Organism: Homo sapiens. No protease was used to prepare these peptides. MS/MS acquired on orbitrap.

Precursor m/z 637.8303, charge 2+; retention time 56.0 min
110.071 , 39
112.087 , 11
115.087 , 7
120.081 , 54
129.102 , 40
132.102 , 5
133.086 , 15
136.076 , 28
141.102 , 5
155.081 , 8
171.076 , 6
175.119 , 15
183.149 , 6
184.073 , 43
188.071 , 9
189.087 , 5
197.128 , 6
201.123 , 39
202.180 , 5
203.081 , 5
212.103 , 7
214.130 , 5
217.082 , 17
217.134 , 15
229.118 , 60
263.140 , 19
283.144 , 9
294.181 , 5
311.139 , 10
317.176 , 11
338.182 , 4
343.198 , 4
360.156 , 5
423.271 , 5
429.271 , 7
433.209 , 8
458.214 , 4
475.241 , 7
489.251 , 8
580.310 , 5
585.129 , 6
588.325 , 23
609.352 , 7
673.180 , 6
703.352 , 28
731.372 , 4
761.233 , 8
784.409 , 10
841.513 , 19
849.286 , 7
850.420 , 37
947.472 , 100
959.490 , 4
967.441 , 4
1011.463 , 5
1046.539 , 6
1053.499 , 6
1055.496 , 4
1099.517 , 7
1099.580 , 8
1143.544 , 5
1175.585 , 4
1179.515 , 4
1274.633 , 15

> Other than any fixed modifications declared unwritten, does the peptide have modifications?
No, there is none to report.

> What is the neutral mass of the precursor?
Multiplying (m/z − 1.00728) by 2 gives a neutral mass of 1273.646 Da.

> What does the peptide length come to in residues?
The peptide has 10 residues.

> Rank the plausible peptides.
VEVPFDLHRY
Confidence: almost certain, 99%

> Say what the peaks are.
110.071 = imm. H, 112.087 = imm. R-NH3, 120.081 = imm. F, 136.076 = imm. Y, 197.128 = internal VP, 201.123 = a2+, 229.118 = b2+, 338.182 = y2+, 360.156 = internal PFD, 458.214 = y3-NH3+, 475.241 = y3+, 588.325 = y4+, 703.352 = y5+, 850.420 = y6+, 947.472 = y7+, 1046.539 = y8+, 1175.585 = y9+

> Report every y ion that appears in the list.
y2, y3, y4, y5, y6, y7, y8 and y9.

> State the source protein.
Vigilin (HDLBP, Q00341), residues 977 to 986.

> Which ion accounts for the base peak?
The peak at m/z 947.472 belongs to y7+, i.e. the last 7 residues (PFDLHRY), charge 1+.

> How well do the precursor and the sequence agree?
A theoretical m/z of 637.8300 puts the error at +0.4 ppm.